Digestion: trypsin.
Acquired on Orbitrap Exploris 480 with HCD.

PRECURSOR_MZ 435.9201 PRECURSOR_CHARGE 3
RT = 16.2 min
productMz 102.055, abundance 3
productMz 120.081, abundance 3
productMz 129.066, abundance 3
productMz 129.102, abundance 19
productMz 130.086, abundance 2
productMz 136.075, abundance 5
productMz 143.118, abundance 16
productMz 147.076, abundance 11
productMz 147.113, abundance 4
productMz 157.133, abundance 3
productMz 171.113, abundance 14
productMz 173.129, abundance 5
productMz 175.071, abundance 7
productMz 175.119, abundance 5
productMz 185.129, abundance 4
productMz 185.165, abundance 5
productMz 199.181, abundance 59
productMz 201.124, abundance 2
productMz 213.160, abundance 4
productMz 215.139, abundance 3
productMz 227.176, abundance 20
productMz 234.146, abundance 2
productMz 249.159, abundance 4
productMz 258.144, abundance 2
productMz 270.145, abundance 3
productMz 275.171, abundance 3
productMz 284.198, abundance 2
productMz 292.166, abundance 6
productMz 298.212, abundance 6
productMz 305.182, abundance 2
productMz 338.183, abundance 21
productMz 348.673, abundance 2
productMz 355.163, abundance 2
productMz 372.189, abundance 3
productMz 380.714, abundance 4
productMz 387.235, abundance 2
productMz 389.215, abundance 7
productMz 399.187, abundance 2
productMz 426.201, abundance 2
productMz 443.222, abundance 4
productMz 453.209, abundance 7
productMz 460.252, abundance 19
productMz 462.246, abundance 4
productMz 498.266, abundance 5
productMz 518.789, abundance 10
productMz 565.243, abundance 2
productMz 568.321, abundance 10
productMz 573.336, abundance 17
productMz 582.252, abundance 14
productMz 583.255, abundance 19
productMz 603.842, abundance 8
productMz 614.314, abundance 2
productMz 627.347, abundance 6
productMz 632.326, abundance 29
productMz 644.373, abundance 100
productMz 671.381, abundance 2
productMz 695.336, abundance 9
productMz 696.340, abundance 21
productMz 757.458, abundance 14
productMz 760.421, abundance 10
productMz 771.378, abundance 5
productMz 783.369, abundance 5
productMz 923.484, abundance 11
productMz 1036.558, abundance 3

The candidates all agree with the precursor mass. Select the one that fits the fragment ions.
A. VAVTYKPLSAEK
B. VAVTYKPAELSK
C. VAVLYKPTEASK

It is C, VAVLYKPTEASK. Per candidate, the matched b and y ions number 7 for A, 8 for B and 12 for C.

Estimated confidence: high
Identified fragments: y6 = 632.326, y1-H2O = 129.102, a2 = 143.118, b2 = 171.113, y8 = 923.484, y10²⁺ = 568.321, y7 = 760.421, y9²⁺ = 518.789, y11²⁺ = 603.842, Y immonium = 136.075, y8²⁺ = 462.246, y1 = 147.113, y7²⁺ = 380.714, E immonium = 102.055, int. PTEA = 399.187, int. AVL = 284.198, y3 = 305.182, y1-NH3 = 130.086, y6-H2O = 614.314, y2 = 234.146
Likely co-fragmented peptide: IIAIANQK, 2+, precursor 435.78. Ions: b2 = 227.176, y2 = 275.171, b3 = 298.212, y3 = 389.215, y4 = 460.252, y5 = 573.336, y6 = 644.373, y7 = 757.458